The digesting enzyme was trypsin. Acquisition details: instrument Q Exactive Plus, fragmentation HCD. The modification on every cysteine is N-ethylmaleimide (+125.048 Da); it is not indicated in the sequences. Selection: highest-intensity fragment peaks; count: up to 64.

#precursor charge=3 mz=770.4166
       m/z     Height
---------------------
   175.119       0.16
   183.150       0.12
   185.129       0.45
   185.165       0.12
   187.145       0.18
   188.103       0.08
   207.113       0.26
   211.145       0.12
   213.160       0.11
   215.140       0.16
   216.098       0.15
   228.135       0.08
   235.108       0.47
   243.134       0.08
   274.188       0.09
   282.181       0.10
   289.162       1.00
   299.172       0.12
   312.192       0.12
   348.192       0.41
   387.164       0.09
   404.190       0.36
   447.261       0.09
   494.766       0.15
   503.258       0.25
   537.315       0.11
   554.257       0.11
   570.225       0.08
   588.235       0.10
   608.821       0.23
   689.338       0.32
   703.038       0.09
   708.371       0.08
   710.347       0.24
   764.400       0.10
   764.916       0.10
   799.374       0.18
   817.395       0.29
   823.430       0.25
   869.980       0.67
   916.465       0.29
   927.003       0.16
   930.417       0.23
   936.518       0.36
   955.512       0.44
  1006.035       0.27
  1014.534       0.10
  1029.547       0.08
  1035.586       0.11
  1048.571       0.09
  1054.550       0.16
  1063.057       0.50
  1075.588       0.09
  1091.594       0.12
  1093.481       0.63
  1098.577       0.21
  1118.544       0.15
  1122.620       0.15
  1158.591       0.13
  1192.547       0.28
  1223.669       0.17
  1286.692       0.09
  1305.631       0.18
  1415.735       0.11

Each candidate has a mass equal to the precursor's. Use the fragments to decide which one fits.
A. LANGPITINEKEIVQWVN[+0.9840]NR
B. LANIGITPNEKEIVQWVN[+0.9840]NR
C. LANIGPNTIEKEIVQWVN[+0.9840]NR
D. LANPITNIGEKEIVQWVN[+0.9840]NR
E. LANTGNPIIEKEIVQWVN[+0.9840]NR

E = LANTGNPIIEKEIVQWVN[+0.9840]NR. Compare the matched b and y ions: 17 for A, 17 for B, 18 for C, 17 for D and 21 for E.

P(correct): 0.95
Labelled peaks: 175.119 y1; 183.150 int(PI-CO); 185.129 b2; 185.165 int(IV-CO); 188.103 int(NT-CO); 211.145 int(PI); 213.160 int(IV); 215.140 int(IE-CO); 216.098 int(NT); 228.135 int(VQ); 243.134 int(IE); 289.162 y2; 299.172 b3; 387.164 y3-NH3; 404.190 y3; 503.258 y4; 554.257 b6-NH3; 689.338 y5; 708.371 y11^2; 764.916 y12^2; 817.395 y6; 869.980 y14^2; 916.465 y7; 927.003 y15^2; 955.512 y16^2; 1006.035 y17^2; 1029.547 y8; 1054.550 y18-NH3^2; 1063.057 y18^2; 1098.577 y19^2; 1158.591 y9; 1286.692 y10; 1415.735 y11